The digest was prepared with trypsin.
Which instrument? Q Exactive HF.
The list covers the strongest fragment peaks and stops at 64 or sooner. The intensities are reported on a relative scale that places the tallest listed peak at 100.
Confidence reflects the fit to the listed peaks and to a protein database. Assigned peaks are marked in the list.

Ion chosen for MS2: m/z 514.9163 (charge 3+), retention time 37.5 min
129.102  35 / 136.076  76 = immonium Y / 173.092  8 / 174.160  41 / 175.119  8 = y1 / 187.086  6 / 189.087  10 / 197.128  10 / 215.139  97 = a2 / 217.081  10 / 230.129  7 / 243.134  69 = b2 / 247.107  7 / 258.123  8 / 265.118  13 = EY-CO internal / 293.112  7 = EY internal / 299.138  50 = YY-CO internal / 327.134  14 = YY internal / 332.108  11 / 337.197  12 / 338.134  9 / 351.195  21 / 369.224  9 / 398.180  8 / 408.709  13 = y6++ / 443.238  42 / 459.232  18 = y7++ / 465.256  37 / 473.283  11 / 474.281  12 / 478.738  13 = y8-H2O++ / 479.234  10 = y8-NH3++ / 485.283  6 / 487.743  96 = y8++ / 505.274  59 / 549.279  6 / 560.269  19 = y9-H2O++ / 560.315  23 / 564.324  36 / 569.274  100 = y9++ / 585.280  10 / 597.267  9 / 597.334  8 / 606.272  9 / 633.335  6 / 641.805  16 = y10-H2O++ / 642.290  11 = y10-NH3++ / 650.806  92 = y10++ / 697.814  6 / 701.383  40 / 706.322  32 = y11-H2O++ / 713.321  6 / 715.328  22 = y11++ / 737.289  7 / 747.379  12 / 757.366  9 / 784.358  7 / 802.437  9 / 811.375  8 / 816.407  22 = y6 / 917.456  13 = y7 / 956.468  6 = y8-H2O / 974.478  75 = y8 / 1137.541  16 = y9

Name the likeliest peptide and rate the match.
LEYYGTNHVQYR (almost certain)

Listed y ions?
y1, y6, y7, y8, y9, y10 and y11.

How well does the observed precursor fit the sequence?
+0.5 ppm, based on a calculated m/z of 514.9160.